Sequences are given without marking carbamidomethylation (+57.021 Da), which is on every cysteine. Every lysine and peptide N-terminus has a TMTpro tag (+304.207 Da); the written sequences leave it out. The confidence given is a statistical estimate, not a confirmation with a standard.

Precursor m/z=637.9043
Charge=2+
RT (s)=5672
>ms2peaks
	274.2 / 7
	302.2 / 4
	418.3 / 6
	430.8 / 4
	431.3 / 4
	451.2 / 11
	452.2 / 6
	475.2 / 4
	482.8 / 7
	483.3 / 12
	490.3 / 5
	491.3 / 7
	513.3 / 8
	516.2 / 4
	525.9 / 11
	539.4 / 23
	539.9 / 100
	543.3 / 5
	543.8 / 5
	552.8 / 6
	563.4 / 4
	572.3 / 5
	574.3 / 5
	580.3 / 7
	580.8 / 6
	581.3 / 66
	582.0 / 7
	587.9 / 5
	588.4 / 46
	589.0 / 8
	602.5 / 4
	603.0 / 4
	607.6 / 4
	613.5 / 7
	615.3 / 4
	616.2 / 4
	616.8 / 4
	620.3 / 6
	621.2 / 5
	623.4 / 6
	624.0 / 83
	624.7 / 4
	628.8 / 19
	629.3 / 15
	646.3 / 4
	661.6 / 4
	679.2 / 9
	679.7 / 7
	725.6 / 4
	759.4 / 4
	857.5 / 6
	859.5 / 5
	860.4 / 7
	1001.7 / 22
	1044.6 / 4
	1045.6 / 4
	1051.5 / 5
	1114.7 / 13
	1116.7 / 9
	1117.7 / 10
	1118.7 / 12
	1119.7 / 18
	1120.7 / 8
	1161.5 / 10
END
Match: LVELLEVR - fairly high, 90%
Mods: only the fixed ones; Molecular formula: C52[13C]7H104N12[15N]2O16; Precursor error: +0.8 ppm; Intensity explained: 10%; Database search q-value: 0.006; Protein match: HTH gntR-type domain-containing protein (KY5_7388c, A0A291QLL9); Measured neutral mass: 1273.794 Da; Residues the ladder does not order: V2-E3, L5-E6, V7-R8
Peak labels: b6 at 1001.7; precursor-H2O++ at 628.8; y2 at 274.2; y7 at 857.5; b1 at 418.3; b4 at 759.4; b3 at 646.3; y4 at 516.2

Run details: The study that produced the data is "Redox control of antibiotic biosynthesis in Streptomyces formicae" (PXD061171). Sample origin: Streptomyces formicae. Sample conditions: material: whole-cell biomass; medium: SFM agar; time: 5 days growth. The digest was prepared with trypsin. Precursors were fragmented using CID; instrument: Orbitrap Eclipse. Fragment tolerance: 0.5 m/z.